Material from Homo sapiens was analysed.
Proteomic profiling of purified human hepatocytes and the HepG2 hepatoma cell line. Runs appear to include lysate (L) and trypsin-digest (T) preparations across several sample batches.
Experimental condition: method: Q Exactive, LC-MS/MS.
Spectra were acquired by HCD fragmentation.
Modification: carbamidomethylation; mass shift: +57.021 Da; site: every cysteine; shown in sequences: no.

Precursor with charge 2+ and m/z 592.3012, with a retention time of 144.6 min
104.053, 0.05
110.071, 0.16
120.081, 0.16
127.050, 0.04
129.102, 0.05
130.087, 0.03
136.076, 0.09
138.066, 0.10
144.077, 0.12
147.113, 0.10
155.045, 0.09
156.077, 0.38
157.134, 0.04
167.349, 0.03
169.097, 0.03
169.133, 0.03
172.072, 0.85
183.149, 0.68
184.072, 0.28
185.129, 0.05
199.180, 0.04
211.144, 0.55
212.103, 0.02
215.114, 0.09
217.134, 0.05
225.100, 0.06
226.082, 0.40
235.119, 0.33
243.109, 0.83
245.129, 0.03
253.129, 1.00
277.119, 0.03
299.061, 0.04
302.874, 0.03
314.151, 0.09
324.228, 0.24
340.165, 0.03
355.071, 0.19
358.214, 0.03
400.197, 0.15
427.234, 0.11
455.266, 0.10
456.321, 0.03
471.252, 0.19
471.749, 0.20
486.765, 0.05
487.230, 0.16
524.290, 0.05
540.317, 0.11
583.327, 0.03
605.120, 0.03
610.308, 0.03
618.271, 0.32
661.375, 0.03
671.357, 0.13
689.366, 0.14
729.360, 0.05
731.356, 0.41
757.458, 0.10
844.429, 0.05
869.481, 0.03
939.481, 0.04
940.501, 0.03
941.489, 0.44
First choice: NGAPIIMSFPH
Confidence in the match: 99%
Calculated monoisotopic mass: 1182.5856 Da; Share of listed intensity explained: 80%; Bond coverage: 9 of 10
Peak labels:
immonium M	104.053
immonium H	110.071
immonium F	120.081
y1-H2O	138.066
a2	144.077
b2-NH3	155.045
y1	156.077
int. AP	169.097
b2	172.072
int. PI-CO	183.149
int. PI	211.144
a3	215.114
b3-H2O	225.100
b3-NH3	226.082
y2-H2O	235.119
b3	243.109
int. IM	245.129
y2	253.129
int. PII	324.228
b4	340.165
int. IIM	358.214
y3	400.197
int. PIIM	455.266
y8^2	471.252
y8^2 iso1	471.749
y4	487.230
y5	618.271
int. PIIMSF	689.366
y6	731.356
y7	844.429
y8	941.489